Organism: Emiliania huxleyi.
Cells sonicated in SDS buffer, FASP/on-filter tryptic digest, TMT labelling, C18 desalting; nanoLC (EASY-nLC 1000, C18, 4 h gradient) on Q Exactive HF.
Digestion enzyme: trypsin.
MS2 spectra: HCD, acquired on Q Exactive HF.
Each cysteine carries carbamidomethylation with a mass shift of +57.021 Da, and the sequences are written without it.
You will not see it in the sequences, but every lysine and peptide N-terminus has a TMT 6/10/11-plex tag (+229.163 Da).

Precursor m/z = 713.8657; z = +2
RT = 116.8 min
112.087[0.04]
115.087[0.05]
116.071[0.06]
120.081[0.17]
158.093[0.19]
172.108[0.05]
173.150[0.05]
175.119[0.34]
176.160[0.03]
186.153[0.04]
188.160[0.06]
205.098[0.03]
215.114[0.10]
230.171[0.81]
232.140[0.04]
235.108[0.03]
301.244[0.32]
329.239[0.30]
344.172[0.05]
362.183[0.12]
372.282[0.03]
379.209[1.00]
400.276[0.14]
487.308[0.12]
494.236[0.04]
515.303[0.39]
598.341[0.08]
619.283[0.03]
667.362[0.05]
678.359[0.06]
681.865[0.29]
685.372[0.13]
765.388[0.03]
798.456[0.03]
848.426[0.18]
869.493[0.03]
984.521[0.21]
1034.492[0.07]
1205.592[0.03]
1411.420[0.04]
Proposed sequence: VADM(+15.99)SLADFGR
Probability correct: 99%
Other candidates: none
Mods: oxidation on M4; Calculated mass: 1425.7125 Da; Mass error: +3.0 ppm; Explained intensity: 90%; Backbone bonds with an ion: 9 of 10; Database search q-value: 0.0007; Order taken from the database: L6-A7
Matched peaks: R-NH3 immonium 112.09; F immonium 120.08; y1-NH3 158.09; y1 175.12; internal-FG 205.10; y2-NH3 215.11; whole tag 230.17; y2 232.14; a1 301.24; b1 329.24; y3-NH3 362.18; a2 372.28; y3 379.21; b2 400.28; a3 487.31; y4 494.24; b3 515.30; b4-CH4SO 598.34; y6 678.36; precursor-CH4SO^2 681.87; b5-CH4SO 685.37; y7 765.39; b6-CH4SO 798.46; y8-CH4SO 848.43; b7-CH4SO 869.49; b8-CH4SO 984.52; y10-CH4SO 1034.49